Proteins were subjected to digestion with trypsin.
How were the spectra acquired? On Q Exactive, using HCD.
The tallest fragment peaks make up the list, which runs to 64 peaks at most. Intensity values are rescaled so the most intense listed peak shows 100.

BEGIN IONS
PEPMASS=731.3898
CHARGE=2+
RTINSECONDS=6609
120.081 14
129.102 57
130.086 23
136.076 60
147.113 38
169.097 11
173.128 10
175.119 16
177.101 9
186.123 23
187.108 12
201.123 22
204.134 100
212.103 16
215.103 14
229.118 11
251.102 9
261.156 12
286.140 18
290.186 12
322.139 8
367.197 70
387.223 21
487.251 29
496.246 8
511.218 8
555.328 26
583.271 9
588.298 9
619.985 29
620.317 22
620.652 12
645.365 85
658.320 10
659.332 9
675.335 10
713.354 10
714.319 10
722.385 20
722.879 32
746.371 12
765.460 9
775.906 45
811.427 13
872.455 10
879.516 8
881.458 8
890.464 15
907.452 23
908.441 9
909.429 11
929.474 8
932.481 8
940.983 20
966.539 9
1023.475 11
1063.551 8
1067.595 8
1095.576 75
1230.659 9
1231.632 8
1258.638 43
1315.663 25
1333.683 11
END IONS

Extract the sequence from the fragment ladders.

The uncharged mass of the precursor at m/z 731.3898 (2+) is 1460.765 Da.

The y series goes from the C-terminus, and its starting value is water plus a proton (19.018):
y1 147.113: +128.095 = K
y2 204.134: +57.021 = G
y3 367.197: +163.063 = Y
y5 583.271: +216.074 = a gap that fits D + T, or E + S (order open)
y? 907.452: +324.181 = an unassigned stretch
y? 1063.551: +156.099 = R
From the final y ion to the whole peptide (MH+): 398.22 = an unassigned stretch

We read the b series from the N-terminus, starting from a proton (1.007):
b? 286.140: +285.133 = a gap that fits E + R, or V + W (order open)
b? 555.328: +269.188 = a gap that fits L/I + R (order open)
b? 765.460: +210.132 = a gap that fits L/I + P (order open)
b? 966.539: +201.079 = a gap that fits N + S (order open)
b? 1095.576: +129.037 = E
b? 1258.638: +163.062 = Y
b? 1315.663: +57.025 = G
Remainder from the last b ion to MH+ minus water: 128.10 = K

Across the two ladders, b 286.140 to the complement of y 1063.551: 113.09 = L/I
Across the two ladders, b 765.460 to the complement of y 583.271: 114.05 = N
Across the two ladders, b 966.539 to the complement of y 583.271: 87.03 = S

Combined: [285.133 Da]LR[210.132 Da]NSEYGK. These steps give only the mass of each gap. Any L could be I.

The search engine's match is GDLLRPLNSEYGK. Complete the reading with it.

285.133 Da is GDL, whose residues add up to 285.132.
210.132 Da is PL, whose residues add up to 210.137.
The peptide's calculated mass is 1460.762 Da.

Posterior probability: 0.99
Peak identities: y1-H2O (129.10), y1-NH3 (130.09), imm(Y) (136.08), y1 (147.11), y2-H2O (186.12), y2-NH3 (187.11), int. DL-CO (201.12), y2 (204.13), int. DL (229.12), b3 (286.14), y3 (367.20), b5 (555.33), y5 (583.27), y11²⁺ (645.37), prec-H2O²⁺ (722.39), prec-NH3²⁺ (722.88), b7 (765.46), y8 (907.45), b9 (966.54), y9 (1063.55), b10 (1095.58), b11 (1258.64), b12 (1315.66)